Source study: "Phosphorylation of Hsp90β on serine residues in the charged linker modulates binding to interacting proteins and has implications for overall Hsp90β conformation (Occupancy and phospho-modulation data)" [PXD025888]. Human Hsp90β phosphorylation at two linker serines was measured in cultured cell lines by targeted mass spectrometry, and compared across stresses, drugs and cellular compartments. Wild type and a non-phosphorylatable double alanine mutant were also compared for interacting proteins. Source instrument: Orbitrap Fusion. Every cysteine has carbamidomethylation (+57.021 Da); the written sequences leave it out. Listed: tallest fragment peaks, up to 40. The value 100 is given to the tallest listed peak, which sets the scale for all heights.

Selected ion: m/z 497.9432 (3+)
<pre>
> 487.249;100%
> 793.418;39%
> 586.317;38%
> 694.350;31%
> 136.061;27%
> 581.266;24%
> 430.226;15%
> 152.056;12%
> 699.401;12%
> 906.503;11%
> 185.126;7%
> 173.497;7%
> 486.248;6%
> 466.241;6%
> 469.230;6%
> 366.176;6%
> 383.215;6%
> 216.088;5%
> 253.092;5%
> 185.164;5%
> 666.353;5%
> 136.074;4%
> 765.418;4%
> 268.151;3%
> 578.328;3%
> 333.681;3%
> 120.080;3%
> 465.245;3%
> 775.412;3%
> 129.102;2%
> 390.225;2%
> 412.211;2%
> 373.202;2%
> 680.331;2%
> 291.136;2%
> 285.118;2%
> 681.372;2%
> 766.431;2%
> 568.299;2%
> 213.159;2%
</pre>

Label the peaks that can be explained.
y1 (185.13), y3 (373.20), y4 (430.23), y5 (487.25), y6 (586.32), y7 (699.40), b4 (466.24), b5 (581.27), b5 2+ (291.14), b6 (694.35), b7 (793.42), b8 (906.50), y4-H2O (412.21), b7-H2O (775.41), a6 (666.35), a7 (765.42), IV-CO internal (185.16), IV internal (213.16), HD internal (253.09), IHD internal (366.18), HDIV internal (465.25), a7 13C (766.43)

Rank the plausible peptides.
- SQIHDIVLVGGSTR(+10.01)	almost certain, 99%

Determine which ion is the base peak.
The ion y5 gives the peak at m/z 487.249; it corresponds to the last 5 residues (GGSTR), charge 1+.

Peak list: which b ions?
b4, b5, b6, b7 and b8.

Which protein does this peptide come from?
Heat shock cognate 71 kDa protein (HSPA8, P11142), residues 329 to 342.